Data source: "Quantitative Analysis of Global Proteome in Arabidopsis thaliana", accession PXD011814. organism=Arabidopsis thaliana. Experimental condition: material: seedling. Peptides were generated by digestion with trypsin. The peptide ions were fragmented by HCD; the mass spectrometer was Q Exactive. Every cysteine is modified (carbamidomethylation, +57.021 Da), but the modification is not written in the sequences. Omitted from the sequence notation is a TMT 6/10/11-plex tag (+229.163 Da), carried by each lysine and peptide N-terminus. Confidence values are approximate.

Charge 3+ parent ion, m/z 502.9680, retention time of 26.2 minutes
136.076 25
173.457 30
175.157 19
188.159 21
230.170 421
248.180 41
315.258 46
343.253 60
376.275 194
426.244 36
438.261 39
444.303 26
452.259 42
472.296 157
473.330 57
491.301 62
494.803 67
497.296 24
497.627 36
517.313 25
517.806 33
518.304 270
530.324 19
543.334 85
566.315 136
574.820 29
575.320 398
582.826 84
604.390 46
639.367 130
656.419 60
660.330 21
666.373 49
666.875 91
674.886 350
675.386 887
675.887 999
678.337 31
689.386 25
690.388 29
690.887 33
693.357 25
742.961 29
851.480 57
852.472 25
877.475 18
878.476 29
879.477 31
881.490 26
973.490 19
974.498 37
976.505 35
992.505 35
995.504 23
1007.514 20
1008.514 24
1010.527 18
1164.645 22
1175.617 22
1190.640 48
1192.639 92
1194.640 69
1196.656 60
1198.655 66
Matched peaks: -
Candidates, best first: no peptide assigned
Observed mass: 1505.882 Da